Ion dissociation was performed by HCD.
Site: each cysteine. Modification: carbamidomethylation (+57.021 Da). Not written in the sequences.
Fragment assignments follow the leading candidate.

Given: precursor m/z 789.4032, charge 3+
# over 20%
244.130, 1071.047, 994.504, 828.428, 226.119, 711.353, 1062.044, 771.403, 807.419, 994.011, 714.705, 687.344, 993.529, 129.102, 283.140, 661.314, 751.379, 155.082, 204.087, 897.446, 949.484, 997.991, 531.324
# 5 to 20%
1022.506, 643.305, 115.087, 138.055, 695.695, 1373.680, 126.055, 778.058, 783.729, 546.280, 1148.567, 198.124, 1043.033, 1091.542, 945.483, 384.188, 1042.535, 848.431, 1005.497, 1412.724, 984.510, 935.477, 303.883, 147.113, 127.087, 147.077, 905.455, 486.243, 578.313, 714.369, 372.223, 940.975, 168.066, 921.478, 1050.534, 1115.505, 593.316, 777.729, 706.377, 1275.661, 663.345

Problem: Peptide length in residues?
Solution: 23 residues.

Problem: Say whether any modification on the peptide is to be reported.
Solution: No, none to report.

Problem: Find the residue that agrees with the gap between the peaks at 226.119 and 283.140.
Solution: Taking the difference yields 57.021, in agreement with glycine (G), residue mass 57.021.

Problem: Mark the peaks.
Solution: 147.077: y1 +Q, 244.130: y2 +P, 372.223: y3 +K, 897.446: y8, 994.504: y9 +P, 1091.542: y10 +P, 546.280: y10^2+, 1148.567: y11 +G, 1373.680: y13 +PQ, 687.344: y13^2+, 828.428: y16^2+ +PGK, 945.483: y18^2+ +PH, 994.011: y19^2+ +P, 1042.535: y20^2+ +P, 1071.047: y21^2+ +G, 714.369: y21^3+, 226.119: b2 +PQ, 283.140: b3 +G, 711.353: b7, 993.529: b10 +PGK, 1275.661: b13 +PQG, 940.975: b19^2+, 997.991: b20^2+ +N, 1062.044: b21^2+ +K, 198.124: a2, 783.729: precursor-NH3^3+, 127.087: internal-GP-CO, 155.082: internal-GP, 486.243: internal-PPHPG, 1043.033: y20^2+ 13C

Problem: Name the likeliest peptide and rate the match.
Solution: {"PQGPPPHPGKPQGPPPQEGNKPQ": "probable"}